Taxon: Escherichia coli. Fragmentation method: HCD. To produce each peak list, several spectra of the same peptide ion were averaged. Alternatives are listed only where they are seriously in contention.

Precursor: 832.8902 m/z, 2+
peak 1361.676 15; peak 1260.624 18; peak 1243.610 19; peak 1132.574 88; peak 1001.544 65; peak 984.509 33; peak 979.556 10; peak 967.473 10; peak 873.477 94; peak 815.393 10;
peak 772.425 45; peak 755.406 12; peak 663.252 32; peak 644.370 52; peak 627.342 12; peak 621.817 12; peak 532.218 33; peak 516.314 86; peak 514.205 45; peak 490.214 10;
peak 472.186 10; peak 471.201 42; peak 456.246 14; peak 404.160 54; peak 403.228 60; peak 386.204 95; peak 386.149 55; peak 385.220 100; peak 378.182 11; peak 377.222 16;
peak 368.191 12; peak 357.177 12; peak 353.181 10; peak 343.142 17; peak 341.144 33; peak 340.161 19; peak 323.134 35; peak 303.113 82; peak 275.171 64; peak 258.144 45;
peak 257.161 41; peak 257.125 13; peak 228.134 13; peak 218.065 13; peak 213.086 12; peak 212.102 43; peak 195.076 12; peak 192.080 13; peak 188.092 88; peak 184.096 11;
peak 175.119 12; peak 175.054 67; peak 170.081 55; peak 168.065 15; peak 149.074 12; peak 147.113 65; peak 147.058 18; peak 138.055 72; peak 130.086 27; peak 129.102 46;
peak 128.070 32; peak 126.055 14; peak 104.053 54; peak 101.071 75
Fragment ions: 101.071 is imm(Q), 104.053 is imm(M), 129.102 is y1-H2O, 130.086 is y1-NH3, 147.113 is y1, 257.125 is int. QQ, 257.161 is y2-H2O, 258.144 is y2-NH3, 275.171 is y2, 385.220 is y3-H2O, 386.204 is y3-NH3, 403.228 is y3, 516.314 is y4, 621.817 is y10-H2O++, 627.342 is y5-NH3, 644.370 is y5, 755.406 is y6-NH3, 772.425 is y6, 873.477 is y7, 984.509 is y8-NH3, 1001.544 is y8, 1132.574 is y9, 1243.610 is y10-NH3, 1260.624 is y10, 1361.676 is y11
Peptide call: M(+43.99)QTQMQTQQIQQK
ID confidence: 99%
Alternatives: none
Elemental formula: C66H113N21O25S2
Matched intensity: 53%
Bonds covered: 11 of 12
From protein: Uncharacterized protein YhhA (yhhA, P0ADX7)
Protein positions: 39-51
Species: Escherichia coli
Order taken from the database: M1-Q2